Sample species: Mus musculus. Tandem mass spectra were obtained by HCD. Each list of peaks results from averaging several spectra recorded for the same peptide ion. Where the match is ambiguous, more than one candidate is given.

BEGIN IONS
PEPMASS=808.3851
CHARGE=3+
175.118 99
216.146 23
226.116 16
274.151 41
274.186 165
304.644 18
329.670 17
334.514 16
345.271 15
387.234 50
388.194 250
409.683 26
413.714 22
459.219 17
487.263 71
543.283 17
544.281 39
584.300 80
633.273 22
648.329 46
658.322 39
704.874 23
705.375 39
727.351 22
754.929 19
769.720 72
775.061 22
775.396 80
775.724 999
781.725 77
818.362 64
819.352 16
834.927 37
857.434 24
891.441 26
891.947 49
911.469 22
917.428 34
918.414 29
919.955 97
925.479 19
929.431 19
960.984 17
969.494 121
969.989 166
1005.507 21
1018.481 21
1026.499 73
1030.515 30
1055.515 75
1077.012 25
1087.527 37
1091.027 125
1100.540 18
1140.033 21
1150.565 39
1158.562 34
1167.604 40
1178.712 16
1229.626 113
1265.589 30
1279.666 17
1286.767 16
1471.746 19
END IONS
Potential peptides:
#1 (+144.10)-AGDVGNC(+57.02)VLGAPQWGRAS(+79.97)EVR: 99%
Molecular formula: C96[13C]3H160N32[15N]O34PS | Matched intensity: 70% | Cleavages seen: 13 of 20 | From protein: Raftlin (Rftn1, Q6A0D4) | Stretches of unproven order: G2-D3, P12-R16, A17-E19
Peak annotations: prec-98^3 (775.724), b3 (388.194), y18-98^2 isotope (969.989), y2 (274.186), y18-98^2 (969.494), y1 (175.118), y17-98^2 (919.955), y10-98^2 (584.300), y20-98^2 (1055.515), b19-98^2 (1026.499), b4 (487.263), b7 (818.362), b16^2 (891.947), y12-98^2 (648.329), y10-98 (1167.604), b6 (658.322), b5 (544.281), b10 (1087.527), b11 (1158.562), b8 (917.428), y10 (1265.589), b9 (1030.515), y16-98^2 (891.441), b1 (216.146), y13-98^2 (704.874), y18^2 (1018.481), y5-98 (543.283), int PQ (226.116), b7 isotope (819.352)